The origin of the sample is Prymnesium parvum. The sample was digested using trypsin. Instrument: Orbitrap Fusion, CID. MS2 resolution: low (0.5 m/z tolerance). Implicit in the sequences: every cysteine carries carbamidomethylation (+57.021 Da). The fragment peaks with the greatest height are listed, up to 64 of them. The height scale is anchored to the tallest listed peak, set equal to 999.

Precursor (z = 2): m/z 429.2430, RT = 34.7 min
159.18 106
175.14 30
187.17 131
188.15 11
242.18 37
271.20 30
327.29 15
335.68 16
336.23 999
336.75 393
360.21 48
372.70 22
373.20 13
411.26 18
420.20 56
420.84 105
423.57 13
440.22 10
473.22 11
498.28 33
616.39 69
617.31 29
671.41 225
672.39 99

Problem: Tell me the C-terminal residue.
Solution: Arginine, written R.

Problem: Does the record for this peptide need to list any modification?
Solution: The answer is no.

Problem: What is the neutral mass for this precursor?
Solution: Applying (m/z − 1.00728) × 2 yields 856.471 Da.

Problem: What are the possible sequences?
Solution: SVPTLGAGR (almost certain)

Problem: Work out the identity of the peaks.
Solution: 159.18 [a2], 175.14 [y1], 187.17 [b2], 336.23 [y7^2+], 360.21 [y4], 420.20 [prec-18^2+], 498.28 [b5], 671.41 [y7], 672.39 [y7 isotope]

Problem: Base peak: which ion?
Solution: m/z 336.23 = y7^2+; the last 7 residues (PTLGAGR), charge 2+.

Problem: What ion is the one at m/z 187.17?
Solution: At m/z 187.17 the ion is b2, which denotes the first 2 residues (SV), charge 1+.

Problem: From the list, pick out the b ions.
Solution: b2 and b5.

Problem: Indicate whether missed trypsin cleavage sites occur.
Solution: No site was missed.